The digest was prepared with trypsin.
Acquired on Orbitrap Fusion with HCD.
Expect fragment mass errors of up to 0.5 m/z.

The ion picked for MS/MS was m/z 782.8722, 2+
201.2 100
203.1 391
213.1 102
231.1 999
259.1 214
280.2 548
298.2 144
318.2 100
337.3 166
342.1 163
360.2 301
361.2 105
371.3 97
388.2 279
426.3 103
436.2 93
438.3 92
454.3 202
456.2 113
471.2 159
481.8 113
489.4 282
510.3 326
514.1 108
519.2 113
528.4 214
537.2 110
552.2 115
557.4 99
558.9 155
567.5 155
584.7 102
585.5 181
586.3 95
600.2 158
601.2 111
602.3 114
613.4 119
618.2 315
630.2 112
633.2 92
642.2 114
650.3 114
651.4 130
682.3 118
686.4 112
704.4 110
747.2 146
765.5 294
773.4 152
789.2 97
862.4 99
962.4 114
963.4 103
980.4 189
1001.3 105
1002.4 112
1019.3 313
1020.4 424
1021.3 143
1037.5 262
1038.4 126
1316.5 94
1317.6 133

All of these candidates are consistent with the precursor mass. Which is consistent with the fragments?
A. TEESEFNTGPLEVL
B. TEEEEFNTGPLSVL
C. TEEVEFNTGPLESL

TEEEEFNTGPLSVL, labeled B. Matched b and y ions stand at 2 for A, 11 for B and 2 for C.

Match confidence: almost certain
Marked peaks: {"a_2": 203.1, "b_2-18 or y_2-18": 213.1, "y_2 or b_2": 231.1, "y_3": 318.2, "b_3-18": 342.1, "b_3": 360.2, "b_3 isotope": 361.2, "b_4-18": 471.2, "b_4": 489.4, "y_5-18": 510.3, "y_5": 528.4, "y_6-18": 567.5, "y_6": 585.5, "b_5-18": 600.2, "b_5": 618.2, "y_7": 686.4, "b_6-18": 747.2, "b_6": 765.5, "b_7-17": 862.4, "b_8-18": 962.4, "b_8": 980.4, "b_9-18": 1019.3, "b_9-17": 1020.4, "b_9-17 isotope": 1021.3, "b_9": 1037.5, "b_9 isotope": 1038.4, "b_12-18 or y_12-18": 1316.5, "b_12-17 or y_12-17": 1317.6}